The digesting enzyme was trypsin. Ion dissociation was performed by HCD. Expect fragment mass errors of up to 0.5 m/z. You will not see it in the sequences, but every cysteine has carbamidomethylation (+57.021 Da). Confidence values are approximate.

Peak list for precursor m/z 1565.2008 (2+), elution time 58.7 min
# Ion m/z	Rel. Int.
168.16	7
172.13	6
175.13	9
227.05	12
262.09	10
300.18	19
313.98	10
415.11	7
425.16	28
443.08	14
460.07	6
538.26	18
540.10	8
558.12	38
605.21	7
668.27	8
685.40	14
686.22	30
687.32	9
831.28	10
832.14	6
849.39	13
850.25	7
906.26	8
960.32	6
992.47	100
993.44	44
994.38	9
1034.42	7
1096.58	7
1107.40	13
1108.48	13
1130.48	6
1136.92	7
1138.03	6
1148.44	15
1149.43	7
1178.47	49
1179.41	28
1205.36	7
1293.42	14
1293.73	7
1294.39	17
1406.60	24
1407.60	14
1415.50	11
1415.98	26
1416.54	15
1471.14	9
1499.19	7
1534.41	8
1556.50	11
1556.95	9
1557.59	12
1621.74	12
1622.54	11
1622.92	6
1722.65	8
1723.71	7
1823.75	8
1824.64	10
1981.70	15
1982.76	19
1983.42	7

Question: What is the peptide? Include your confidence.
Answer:
  NGQPESEDKYGTTTSQLDADGSYFLYSR, probability 99%

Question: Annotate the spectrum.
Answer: y_1 (175.13) | y_2 (262.09) | y_3 (425.16) | y_4 (538.26) | y_5 (685.40) | y_8 (992.47) | y_9 (1107.40) | y_10 (1178.47) | y_11 (1293.42) | y_12 (1406.60) | y_14 (1621.74) | y_15 (1722.65) | y_16 (1823.75) | y_20++ (1136.92) | y_25++ (1415.98) | b_2 (172.13) | b_3 (300.18) | b_10 (1148.44) | b_11 (1205.36) | b_13 (1407.60) | b_16 (1723.71) | y_5-NH3 (668.27) | y_6-NH3 (831.28) | y_27-H2O++ (1499.19) | b_10-H2O (1130.48) | y_6-NH3 M+1 (832.14) | y_8 M+1 (993.44) | b_10 M+1 (1149.43) | y_10 M+1 (1179.41) | y_16 M+1 (1824.64)

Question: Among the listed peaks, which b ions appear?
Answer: b2, b3, b10, b11, b13 and b16.